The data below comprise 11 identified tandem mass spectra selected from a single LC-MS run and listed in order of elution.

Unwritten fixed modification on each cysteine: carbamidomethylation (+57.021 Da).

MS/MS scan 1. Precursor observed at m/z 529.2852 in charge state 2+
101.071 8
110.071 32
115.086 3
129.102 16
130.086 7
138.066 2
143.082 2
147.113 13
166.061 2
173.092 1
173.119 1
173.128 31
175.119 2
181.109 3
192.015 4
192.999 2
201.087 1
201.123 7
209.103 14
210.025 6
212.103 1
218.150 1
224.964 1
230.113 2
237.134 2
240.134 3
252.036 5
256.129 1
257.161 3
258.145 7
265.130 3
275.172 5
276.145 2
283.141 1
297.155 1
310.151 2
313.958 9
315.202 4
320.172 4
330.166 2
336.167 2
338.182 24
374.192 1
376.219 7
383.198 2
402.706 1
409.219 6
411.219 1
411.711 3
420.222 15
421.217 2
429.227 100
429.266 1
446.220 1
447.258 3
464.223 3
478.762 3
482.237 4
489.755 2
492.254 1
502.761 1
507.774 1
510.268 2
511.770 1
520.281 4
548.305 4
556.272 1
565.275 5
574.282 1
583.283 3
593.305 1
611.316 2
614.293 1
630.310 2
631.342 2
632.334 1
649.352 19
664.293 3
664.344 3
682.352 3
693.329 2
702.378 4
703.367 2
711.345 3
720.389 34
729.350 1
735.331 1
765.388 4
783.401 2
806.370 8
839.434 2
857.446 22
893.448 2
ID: TVHATTATQK
Estimated probability: 99%
PTMs: none | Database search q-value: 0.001 | Measured neutral mass: 1056.556 Da
Peak assignments: imm Q at 101.071; imm H at 110.071; y1-H2O at 129.102; y1-NH3 at 130.086; y1 at 147.113; int. AT at 173.092; a2 at 173.128; int. HA-CO at 181.109; b2 at 201.123; int. HA at 209.103; int. TQ-H2O at 212.103; int. TQ at 230.113; int. VH at 237.134; y2-H2O at 257.161; y2-NH3 at 258.145; y2 at 275.172; b6-H2O++ at 297.155; int. HAT at 310.151; b3-H2O at 320.172; b3 at 338.182; y3 at 376.219; b8-H2O++ at 383.198; b4 at 409.219; y8-H2O++ at 420.222; y8++ at 429.227; y4 at 447.258; y9++ at 478.762; b5-H2O at 492.254; b5 at 510.268; parent-H2O++ at 520.281; y5 at 548.305; b6-H2O at 593.305; b6 at 611.316; y6-H2O at 631.342; y6 at 649.352; b7-H2O at 664.344; b7 at 682.352; y7-H2O at 702.378; y7-NH3 at 703.367; y7 at 720.389; b8-H2O at 765.388; b8 at 783.401; y8-H2O at 839.434; y8 at 857.446; b9-H2O at 893.448

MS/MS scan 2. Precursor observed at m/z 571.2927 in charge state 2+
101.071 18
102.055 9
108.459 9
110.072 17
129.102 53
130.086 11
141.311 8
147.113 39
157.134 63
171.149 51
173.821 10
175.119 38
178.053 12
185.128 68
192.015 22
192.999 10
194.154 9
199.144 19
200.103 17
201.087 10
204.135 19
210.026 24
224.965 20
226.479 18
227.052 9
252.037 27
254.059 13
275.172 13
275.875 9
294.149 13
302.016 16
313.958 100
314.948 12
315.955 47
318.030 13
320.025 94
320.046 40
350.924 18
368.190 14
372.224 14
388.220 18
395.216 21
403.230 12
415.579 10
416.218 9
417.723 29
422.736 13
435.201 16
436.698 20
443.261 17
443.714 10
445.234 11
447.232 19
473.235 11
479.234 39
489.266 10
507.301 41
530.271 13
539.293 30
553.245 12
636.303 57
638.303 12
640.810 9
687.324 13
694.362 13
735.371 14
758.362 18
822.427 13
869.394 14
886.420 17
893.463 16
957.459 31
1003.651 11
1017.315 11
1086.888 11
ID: ALAQAM[Oxidation]HQAGK
Estimated probability: 99%
PTMs: oxidation on M6 | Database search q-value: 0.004 | Measured neutral mass: 1140.571 Da
Peak assignments: imm Q at 101.071; imm H at 110.072; y1-H2O at 129.102; y1-NH3 at 130.086; y1 at 147.113; a2 at 157.134; b2 at 185.128; y2 at 204.135; y3 at 275.172; y4 at 403.230; y8-NH3++ at 435.201; y8++ at 443.714; y9-CH4SO++ at 447.232; y9++ at 479.234; parent-CH4SO++ at 539.293; y6 at 687.324; y7-CH4SO at 694.362; y7 at 758.362; y8-CH4SO at 822.427; y8-NH3 at 869.394; y8 at 886.420; y9-CH4SO at 893.463; y9 at 957.459

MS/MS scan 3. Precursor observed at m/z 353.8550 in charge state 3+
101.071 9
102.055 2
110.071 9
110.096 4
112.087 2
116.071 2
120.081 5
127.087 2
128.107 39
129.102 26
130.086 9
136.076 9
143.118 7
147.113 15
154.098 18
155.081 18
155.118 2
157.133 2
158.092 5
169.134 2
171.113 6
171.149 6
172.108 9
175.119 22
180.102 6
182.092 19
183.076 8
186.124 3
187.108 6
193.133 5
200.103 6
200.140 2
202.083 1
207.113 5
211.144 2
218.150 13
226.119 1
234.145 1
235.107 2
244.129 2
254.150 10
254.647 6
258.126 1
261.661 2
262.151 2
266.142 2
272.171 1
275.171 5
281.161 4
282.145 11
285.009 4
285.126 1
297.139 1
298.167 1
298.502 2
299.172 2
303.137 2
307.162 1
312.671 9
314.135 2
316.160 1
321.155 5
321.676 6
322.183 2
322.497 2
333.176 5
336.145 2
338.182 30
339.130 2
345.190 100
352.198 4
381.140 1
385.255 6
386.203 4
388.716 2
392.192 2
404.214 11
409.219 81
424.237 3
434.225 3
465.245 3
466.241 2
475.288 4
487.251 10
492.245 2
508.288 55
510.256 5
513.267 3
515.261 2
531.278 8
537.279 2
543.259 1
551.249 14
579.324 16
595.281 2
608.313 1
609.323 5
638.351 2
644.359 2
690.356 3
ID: NDGKLPTDAK as its M+1 isotope
Estimated probability: 90%
PTMs: none | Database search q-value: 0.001 | From protein: Branched-chain amino acid ABC transporter substrate-binding protein (C0Q91_25565, A0A2A2UM29) | Protein positions: 350-359 | Measured neutral mass: 1058.543 Da (M+1 peak)
Peak assignments: y1-H2O at 129.102; y1-NH3 at 130.086; y1 at 147.113; y2-H2O at 200.140; a2 at 202.083; y2 at 218.150; y5++ at 266.142; y3 at 333.176; y4 at 434.225; y5-H2O at 513.267; y5 at 531.278; y6 at 644.359

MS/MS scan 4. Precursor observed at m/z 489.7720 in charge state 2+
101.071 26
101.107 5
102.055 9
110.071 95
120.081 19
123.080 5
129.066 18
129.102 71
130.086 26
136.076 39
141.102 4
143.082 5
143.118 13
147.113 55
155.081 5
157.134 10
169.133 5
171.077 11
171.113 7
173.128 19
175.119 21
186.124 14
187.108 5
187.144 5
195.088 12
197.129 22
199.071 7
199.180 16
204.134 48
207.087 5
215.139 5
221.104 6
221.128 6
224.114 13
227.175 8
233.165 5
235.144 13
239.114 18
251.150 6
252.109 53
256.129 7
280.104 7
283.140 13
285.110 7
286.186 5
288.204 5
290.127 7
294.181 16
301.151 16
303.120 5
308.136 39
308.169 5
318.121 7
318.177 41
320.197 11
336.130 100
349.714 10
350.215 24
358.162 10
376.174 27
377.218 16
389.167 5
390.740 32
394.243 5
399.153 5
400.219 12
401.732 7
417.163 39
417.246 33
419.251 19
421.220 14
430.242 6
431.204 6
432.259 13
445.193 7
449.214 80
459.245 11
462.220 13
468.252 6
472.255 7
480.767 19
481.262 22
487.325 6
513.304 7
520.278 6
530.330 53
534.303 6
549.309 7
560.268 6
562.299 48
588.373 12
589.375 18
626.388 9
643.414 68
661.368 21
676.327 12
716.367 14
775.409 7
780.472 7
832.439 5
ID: [Delta:H(2)C(2)]-DGHLIVNGK
Estimated probability: 90%
PTMs: an acetaldehyde adduct on the N-terminus | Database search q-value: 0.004 | Measured neutral mass: 977.529 Da
Peak assignments: imm K at 101.107; imm H at 110.071; y1-H2O at 129.102; y1-NH3 at 130.086; y1 at 147.113; a2 at 171.077; y2-H2O at 186.124; y2-NH3 at 187.108; int. GH at 195.088; b2 at 199.071; int. LI-CO at 199.180; y2 at 204.134; int. LI at 227.175; int. HL at 251.150; y3-NH3 at 301.151; a3 at 308.136; int. GHL at 308.169; b3-H2O at 318.121; y3 at 318.177; b3 at 336.130; y7++ at 390.740; y4-NH3 at 400.219; y4 at 417.246; y8++ at 419.251; a4 at 421.220; b4-H2O at 431.204; b4 at 449.214; parent-H2O++ at 480.767; parent-NH3++ at 481.262; y5-NH3 at 513.304; y5 at 530.330; a5 at 534.303; b5 at 562.299; y6-NH3 at 626.388; y6 at 643.414; b6 at 661.368; b7 at 775.409; y7 at 780.472; b8 at 832.439

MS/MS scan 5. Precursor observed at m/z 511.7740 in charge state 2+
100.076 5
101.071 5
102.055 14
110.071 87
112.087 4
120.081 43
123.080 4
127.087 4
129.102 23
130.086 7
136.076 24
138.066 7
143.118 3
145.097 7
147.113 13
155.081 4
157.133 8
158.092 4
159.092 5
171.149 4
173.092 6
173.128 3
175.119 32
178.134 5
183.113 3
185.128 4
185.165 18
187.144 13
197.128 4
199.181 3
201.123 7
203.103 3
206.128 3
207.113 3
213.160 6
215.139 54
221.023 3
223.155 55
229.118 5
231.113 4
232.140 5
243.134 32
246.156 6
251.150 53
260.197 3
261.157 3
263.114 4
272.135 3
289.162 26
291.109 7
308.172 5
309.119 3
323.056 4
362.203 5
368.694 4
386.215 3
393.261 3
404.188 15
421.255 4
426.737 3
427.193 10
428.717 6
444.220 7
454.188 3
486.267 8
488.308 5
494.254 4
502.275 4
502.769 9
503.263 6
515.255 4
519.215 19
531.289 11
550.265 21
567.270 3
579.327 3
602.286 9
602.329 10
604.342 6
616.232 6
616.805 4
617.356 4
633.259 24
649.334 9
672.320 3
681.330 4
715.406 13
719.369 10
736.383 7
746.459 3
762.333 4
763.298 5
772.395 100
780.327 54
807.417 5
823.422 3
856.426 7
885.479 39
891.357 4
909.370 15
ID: HLGLSAPGDR
Estimated probability: 99%
PTMs: none | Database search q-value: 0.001 | Measured neutral mass: 1021.533 Da
Peak assignments: imm H at 110.071; imm R-NH3 at 112.087; y1-NH3 at 158.092; y1 at 175.119; a2 at 223.155; b2 at 251.150; y2-H2O at 272.135; b3 at 308.172; a4 at 393.261; b4 at 421.255; y4-NH3 at 427.193; y4 at 444.220; parent-H2O++ at 502.769; parent-NH3++ at 503.263; y5 at 515.255; b6 at 579.327; y6 at 602.286; y8 at 772.395; y9 at 885.479

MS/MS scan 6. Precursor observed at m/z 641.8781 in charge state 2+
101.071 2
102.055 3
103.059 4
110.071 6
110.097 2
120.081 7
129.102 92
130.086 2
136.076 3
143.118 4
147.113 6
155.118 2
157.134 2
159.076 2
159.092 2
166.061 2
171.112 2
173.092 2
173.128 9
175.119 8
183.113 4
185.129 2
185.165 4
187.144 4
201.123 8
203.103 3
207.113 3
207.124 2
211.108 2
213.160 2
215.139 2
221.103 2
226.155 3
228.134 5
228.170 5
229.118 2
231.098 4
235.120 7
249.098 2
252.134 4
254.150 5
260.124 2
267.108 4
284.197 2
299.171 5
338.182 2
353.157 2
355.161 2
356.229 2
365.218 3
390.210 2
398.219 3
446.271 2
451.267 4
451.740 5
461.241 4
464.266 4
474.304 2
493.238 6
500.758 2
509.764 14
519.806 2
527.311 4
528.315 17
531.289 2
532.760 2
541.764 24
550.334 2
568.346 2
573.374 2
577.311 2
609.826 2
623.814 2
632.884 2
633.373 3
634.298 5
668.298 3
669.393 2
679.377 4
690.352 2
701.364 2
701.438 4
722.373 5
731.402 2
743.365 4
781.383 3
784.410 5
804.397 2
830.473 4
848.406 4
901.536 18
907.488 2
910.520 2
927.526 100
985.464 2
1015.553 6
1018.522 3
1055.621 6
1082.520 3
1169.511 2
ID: AGVKPEQVLVSR
Estimated probability: 99%
PTMs: none | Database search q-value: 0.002 | Measured neutral mass: 1281.742 Da
Peak assignments: a2 at 101.071; imm E at 102.055; y1 at 175.119; b3 at 228.134; int. PEQ at 355.161; b4 at 356.229; y8++ at 464.266; y4 at 474.304; y9-NH3++ at 519.806; y9++ at 528.315; y5 at 573.374; y7 at 830.473; y8 at 927.526; y9 at 1055.621

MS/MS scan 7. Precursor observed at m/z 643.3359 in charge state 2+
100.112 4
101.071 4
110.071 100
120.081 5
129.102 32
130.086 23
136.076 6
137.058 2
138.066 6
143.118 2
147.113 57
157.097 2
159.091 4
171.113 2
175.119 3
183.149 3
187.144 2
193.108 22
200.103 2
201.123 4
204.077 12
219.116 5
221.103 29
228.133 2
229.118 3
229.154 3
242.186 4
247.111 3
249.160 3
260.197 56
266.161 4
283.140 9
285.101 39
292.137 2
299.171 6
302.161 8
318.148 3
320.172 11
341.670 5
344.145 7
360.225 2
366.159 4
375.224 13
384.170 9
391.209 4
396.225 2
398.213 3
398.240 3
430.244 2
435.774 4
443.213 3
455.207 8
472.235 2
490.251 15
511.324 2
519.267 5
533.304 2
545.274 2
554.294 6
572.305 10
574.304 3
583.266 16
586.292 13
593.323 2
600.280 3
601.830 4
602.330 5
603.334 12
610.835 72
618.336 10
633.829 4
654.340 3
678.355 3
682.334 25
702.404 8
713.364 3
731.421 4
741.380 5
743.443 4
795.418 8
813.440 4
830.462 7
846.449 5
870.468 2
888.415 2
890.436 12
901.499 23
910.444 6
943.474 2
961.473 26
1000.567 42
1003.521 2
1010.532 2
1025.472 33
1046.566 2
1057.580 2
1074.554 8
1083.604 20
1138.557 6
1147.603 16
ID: HM[Oxidation]VAQVIDDIK as its M+1 isotope
Estimated probability: 99%
PTMs: oxidation on M2 | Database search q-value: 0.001 | From protein: Large ribosomal subunit protein uL18 (rplR, A0A2A2UIH9) | Protein positions: 46-56 | Measured neutral mass: 1284.657 Da (M+1 peak)
Peak assignments: imm Q at 101.071; imm H at 110.071; y1-H2O at 129.102; y1-NH3 at 130.086; int. VA-CO at 143.118; y1 at 147.113; int. VA at 171.113; int. AQ at 200.103; int. ID-CO at 201.123; int. M[Oxidation]V-CO at 219.116; b2-CH4SO at 221.103; int. QV at 228.133; int. ID at 229.118; y2-H2O at 242.186; int. M[Oxidation]V at 247.111; y2 at 260.197; b2 at 285.101; b5++ at 292.137; int. VAQ at 299.171; int. M[Oxidation]VA at 318.148; b3-CH4SO at 320.172; b6++ at 341.670; int. IDD at 344.145; b3-H2O at 366.159; y3 at 375.224; b3 at 384.170; b4-CH4SO at 391.209; b7++ at 398.213; int. VAQV at 398.240; int. VIDD at 443.213; b4 at 455.207; y4-H2O at 472.235; y4 at 490.251; b5-CH4SO at 519.267; y10++ at 574.304; b5 at 583.266; y5 at 603.334; parent-CH4SO++ at 610.835; b6-CH4SO at 618.336; parent-H2O++ at 633.829; a6 at 654.340; b6 at 682.334; y6 at 702.404; b7-CH4SO at 731.421; b7 at 795.418; y7-NH3 at 813.440; y7 at 830.462; b8-CH4SO at 846.449; y8 at 901.499; b8 at 910.444; b9-CH4SO at 961.473; y9 at 1000.567; b9 at 1025.472; b10-CH4SO at 1074.554; y10-CH4SO at 1083.604; b10 at 1138.557; y10 at 1147.603

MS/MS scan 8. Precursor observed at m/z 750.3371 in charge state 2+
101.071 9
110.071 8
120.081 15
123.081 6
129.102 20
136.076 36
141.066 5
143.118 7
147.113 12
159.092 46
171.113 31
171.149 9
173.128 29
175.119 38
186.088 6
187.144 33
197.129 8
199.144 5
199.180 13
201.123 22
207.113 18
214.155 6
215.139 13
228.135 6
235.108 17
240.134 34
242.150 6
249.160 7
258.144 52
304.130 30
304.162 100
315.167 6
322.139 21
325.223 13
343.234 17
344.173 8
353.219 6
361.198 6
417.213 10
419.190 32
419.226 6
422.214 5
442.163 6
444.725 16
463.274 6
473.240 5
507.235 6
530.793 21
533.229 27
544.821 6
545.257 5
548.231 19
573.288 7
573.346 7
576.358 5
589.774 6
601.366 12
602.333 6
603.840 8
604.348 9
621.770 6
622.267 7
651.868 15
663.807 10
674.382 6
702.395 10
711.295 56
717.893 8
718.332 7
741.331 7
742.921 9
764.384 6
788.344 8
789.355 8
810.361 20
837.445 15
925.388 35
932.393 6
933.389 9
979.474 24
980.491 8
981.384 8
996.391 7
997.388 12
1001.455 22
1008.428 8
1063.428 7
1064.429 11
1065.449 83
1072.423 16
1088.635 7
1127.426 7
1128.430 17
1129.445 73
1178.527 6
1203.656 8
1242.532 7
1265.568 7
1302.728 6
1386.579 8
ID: IGSLGM[Oxidation]DVYEN[Deamidated]ER
Estimated probability: 99%
PTMs: oxidation on M6 and deamidation on N11 | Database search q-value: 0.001 | Measured neutral mass: 1498.660 Da
Peak assignments: imm Y at 136.076; a2 at 143.118; b2 at 171.113; y1 at 175.119; b3-H2O at 240.134; b3 at 258.144; y2 at 304.162; int. GSLG at 315.167; b4-H2O at 353.219; y3 at 419.190; y4 at 548.231; y10-CH4SO++ at 589.774; y10++ at 621.770; y10++ isotope at 622.267; y5 at 711.295; parent-H2O++ at 741.331; y6 at 810.361; y7 at 925.388; y8-CH4SO at 1008.428; y9-CH4SO at 1065.449; y8 at 1072.423; y9 at 1129.445; y10-CH4SO at 1178.527; y10 at 1242.532; y11-CH4SO at 1265.568; y12 at 1386.579

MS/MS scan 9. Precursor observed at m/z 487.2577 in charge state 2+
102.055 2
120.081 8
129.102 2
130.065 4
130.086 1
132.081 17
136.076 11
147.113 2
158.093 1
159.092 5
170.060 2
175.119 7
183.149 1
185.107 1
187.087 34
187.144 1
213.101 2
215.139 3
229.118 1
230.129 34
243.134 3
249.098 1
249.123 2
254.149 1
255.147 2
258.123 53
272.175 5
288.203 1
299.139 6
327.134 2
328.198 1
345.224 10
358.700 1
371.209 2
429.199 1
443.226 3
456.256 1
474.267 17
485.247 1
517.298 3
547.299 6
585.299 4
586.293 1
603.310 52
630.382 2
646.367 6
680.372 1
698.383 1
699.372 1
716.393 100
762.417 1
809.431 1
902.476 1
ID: RVDEEAVR
Estimated probability: 85%
PTMs: none | Measured neutral mass: 972.501 Da
Peak assignments: imm E at 102.055; y1-NH3 at 158.093; y1 at 175.119; y3-NH3 at 328.198; y3 at 345.224; int. EEAV at 429.199; y4-H2O at 456.256; y4 at 474.267; y5-H2O at 585.299; y5 at 603.310

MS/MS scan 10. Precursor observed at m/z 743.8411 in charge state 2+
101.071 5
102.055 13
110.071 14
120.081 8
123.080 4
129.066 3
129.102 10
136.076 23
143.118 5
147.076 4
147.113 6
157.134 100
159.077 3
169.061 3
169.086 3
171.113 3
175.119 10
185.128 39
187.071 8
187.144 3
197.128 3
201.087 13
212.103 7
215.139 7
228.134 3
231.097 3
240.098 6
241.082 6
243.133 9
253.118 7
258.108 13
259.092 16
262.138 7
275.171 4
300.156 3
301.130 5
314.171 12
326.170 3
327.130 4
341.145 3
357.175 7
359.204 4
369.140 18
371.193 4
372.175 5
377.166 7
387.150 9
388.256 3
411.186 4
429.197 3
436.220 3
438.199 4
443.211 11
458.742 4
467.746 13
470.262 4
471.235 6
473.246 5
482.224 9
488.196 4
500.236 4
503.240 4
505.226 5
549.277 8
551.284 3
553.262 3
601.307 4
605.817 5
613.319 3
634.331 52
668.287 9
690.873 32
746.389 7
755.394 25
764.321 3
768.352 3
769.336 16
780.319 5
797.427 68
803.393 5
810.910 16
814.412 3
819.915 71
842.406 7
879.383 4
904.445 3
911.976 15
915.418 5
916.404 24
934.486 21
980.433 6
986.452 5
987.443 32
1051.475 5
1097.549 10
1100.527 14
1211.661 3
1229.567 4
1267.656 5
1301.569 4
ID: EGAELAFTYQN[Deamidated]DK
Estimated probability: 98%
PTMs: deamidation on N11 | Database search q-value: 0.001 | Measured neutral mass: 1485.668 Da
Peak assignments: imm Q at 101.071; a1 at 102.055; imm F at 120.081; y1-H2O at 129.102; imm Y at 136.076; y1 at 147.113; a2 at 159.077; b2-H2O at 169.061; b2 at 187.071; b3-H2O at 240.098; b3 at 258.108; y2 at 262.138; int. AEL at 314.171; b4-H2O at 369.140; int. GAEL at 371.193; y3 at 377.166; b4 at 387.150; b5-H2O at 482.224; y4-NH3 at 488.196; b5 at 500.236; y4 at 505.226; b6-H2O at 553.262; y5 at 668.287; y6 at 769.336; y7 at 916.404; y8 at 987.443; y9 at 1100.527; y10 at 1229.567

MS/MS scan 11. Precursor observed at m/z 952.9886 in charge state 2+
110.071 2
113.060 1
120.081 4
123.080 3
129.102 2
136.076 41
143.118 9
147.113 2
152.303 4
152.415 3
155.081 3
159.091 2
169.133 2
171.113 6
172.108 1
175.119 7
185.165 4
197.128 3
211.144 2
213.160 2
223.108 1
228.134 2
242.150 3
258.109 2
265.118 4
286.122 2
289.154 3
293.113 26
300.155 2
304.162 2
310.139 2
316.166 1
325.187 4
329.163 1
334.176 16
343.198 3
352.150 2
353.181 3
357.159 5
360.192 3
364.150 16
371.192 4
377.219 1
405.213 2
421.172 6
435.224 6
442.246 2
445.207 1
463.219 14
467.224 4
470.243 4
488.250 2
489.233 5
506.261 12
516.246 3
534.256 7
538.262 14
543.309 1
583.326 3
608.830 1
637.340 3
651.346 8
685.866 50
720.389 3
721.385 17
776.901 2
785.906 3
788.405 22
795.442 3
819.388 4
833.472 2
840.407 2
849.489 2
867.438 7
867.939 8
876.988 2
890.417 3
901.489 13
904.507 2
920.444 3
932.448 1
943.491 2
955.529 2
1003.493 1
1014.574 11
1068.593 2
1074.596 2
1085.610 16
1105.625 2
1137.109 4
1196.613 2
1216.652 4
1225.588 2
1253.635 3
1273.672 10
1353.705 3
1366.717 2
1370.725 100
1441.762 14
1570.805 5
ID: GIYEAPGMALLHIAYER as its M+1 isotope
Estimated probability: 99%
PTMs: none | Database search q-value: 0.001 | Measured neutral mass: 1903.963 Da (M+1 peak)
Peak assignments: imm H at 110.071; imm Y at 136.076; a2 at 143.118; int. PG at 155.081; b2 at 171.113; y1 at 175.119; int. YE-CO at 265.118; int. PGM at 286.122; int. YE at 293.113; y2 at 304.162; b3-H2O at 316.166; b3 at 334.176; int. APGM at 357.159; int. YEA at 364.150; a4 at 435.224; b4-H2O at 445.207; b4 at 463.219; y3 at 467.224; int. PGMAL at 470.243; a5 at 506.261; b5-H2O at 516.246; b5 at 534.256; y4 at 538.262; y9++ at 543.309; int. PGMALL at 583.326; y10++ at 608.830; y11++ at 637.340; y5 at 651.346; y12++ at 685.866; y13++ at 721.385; y14-H2O++ at 776.901; y14++ at 785.906; y6 at 788.405; y15++ at 867.438; y15++ isotope at 867.939; y7 at 901.489; parent-H2O++ at 943.491; b10 at 1003.493; y8 at 1014.574; y9-NH3 at 1068.593; y9 at 1085.610; y10 at 1216.652; b12 at 1253.635; y11 at 1273.672; y12-NH3 at 1353.705; b13 at 1366.717; y12 at 1370.725; y13 at 1441.762; y14 at 1570.805

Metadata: Enzyme: trypsin. Setup: Orbitrap Exploris 480, HCD.